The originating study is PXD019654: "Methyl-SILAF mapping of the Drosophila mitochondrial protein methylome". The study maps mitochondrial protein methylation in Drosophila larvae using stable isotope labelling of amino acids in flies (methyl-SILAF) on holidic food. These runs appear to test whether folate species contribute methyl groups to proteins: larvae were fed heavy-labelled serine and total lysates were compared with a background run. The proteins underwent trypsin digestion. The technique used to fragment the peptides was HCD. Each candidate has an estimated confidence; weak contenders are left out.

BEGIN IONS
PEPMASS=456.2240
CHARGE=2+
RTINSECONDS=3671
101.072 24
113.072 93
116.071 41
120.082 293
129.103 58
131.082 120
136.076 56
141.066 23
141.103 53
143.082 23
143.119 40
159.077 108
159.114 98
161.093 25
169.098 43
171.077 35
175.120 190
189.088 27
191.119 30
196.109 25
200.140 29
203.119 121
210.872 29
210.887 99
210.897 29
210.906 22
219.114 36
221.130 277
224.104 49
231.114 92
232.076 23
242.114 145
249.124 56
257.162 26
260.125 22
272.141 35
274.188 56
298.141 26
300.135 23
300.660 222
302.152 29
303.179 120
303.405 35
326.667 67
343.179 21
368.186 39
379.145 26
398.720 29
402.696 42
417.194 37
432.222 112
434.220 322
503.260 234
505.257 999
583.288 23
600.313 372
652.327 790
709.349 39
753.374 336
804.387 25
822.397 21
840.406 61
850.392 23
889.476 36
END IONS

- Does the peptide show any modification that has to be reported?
  Yes, it bears carbamidomethylation on C6.

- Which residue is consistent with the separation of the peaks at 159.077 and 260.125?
  The residue mass of threonine (T) is 101.048, which matches the gap of 101.048.

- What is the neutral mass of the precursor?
  910.433 Da; that is (m/z − 1.00728) times 2.

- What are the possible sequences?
  ASTFAC(cam)VR
Reliability: almost certain

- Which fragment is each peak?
  y(1) +R = 175.120, y(2) +V = 274.188, y(3) +C(cam) = 434.220, y(4) +A = 505.257, y(5) +F = 652.327, y(5)^2 = 326.667, y(6) +T = 753.374, y(7) +S = 840.406, b(2) +AS = 159.077, b(3) +T = 260.125, y(2)-NH3 = 257.162, y(3)-NH3 = 417.194, y(6)-H2O^2 = 368.186, y(7)-H2O = 822.397, b(2)-H2O = 141.066, b(3)-H2O = 242.114, a(2) = 131.082, internal ST-CO = 161.093, internal ST-H2O = 171.077, internal ST = 189.088, internal FA-CO = 191.119, internal FA = 219.114, internal TF-CO = 221.130, internal TF-H2O = 231.114, internal AC(cam) = 232.076, internal TF = 249.124, internal FAC(cam) = 379.145, imm. F = 120.082

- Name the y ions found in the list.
  y1, y2, y3, y4, y5, y6 and y7.

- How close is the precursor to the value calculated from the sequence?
  The error is +0.4 ppm, given a calculated m/z of 456.2238.

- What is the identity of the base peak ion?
  m/z 505.257 is labelled y(4), which refers to the last 4 residues (ACVR), charge 1+.

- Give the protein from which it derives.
  Gamma-butyrobetaine dioxygenase (Dmel\CG14630, Q9W5B5), residues 17 to 24; the same sequence is also encoded elsewhere (other genes: 1).